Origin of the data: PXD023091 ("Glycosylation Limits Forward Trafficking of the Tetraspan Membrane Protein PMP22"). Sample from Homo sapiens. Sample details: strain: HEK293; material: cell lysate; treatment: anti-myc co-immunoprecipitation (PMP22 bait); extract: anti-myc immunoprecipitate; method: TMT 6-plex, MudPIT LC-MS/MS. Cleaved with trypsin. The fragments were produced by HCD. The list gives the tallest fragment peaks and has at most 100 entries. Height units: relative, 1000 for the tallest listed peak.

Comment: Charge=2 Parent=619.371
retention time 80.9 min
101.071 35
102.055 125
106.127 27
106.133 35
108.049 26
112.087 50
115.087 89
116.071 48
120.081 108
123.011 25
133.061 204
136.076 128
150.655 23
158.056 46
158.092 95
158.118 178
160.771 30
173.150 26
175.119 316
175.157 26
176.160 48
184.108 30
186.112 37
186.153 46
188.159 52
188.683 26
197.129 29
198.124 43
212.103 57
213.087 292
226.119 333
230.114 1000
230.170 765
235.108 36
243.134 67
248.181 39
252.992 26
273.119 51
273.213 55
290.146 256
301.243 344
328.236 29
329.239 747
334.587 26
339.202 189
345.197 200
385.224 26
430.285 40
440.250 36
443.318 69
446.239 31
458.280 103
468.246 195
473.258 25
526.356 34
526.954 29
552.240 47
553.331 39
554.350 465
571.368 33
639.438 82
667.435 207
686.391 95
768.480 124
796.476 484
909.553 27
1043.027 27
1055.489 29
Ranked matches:
1) [+229.1629]-VPQLEIVPN - high
Calculated mass: 1236.7281 Da
Matched intensity: 67%
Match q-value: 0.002
Measured neutral mass: 1236.727 Da
Fragment assignments:
  133.061 y1
  230.114 y2
  329.239 b1
  554.350 b3
  667.435 b4
  796.476 b5
  909.553 b6
  212.103 y2-H2O
  213.087 y2-NH3
  301.243 a1
  526.356 a3
  639.438 a4
  768.480 a5
  197.129 int VP
  198.124 int PQ-CO
  226.119 int PQ
  243.134 int LE
  339.202 int PQL
  468.246 int PQLE
  101.071 imm(Q)
  102.055 imm(E)
  230.170 cleaved tag